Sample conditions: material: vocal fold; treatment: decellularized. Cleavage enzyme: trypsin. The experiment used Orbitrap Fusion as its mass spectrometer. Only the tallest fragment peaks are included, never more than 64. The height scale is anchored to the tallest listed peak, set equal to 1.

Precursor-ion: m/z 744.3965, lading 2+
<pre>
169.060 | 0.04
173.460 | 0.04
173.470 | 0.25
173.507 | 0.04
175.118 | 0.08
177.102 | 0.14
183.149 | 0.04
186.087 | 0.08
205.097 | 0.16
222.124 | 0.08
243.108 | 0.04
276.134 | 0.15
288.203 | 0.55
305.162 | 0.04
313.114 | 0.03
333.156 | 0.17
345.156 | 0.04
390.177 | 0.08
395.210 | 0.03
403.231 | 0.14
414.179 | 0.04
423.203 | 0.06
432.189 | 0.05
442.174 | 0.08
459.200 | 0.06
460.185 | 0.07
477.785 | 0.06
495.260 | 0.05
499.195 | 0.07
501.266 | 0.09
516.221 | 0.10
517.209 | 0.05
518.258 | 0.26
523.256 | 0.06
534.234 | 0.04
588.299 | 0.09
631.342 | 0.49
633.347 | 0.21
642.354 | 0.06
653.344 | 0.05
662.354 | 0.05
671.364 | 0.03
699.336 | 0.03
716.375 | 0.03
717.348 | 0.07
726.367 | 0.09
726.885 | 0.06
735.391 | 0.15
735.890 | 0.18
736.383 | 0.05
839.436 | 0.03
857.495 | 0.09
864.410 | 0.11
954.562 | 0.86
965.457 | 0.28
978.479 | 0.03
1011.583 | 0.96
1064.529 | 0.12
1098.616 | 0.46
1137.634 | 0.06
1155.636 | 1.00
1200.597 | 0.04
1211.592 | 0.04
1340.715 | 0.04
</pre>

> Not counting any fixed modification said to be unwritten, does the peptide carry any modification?
No, there is none to report.

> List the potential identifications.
{"FGQGSGPILLDDLR": 0.99}

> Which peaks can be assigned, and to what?
y1	175.118
a2	177.102
int GQ	186.087
b2	205.097
int GQG	243.108
y2	288.203
a3	305.162
b3	333.156
b4	390.177
y3	403.231
b5-H2O	459.200
b5-NH3	460.185
y8²⁺	477.785
b6-H2O	516.221
b6-NH3	517.209
y4	518.258
b6	534.234
y5	631.342
y12-H2O²⁺	633.347
y12²⁺	642.354
y13-NH3²⁺	662.354
precursor-H2O²⁺	735.391
precursor-NH3²⁺	735.890
b9-H2O	839.436
y8	954.562
y9	1011.583
y10	1098.616
y11-H2O	1137.634
y11	1155.636
b12	1200.597
y13	1340.715

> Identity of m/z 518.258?
The signal at m/z 518.258 is annotated y4: the last 4 residues (DDLR), charge 1+.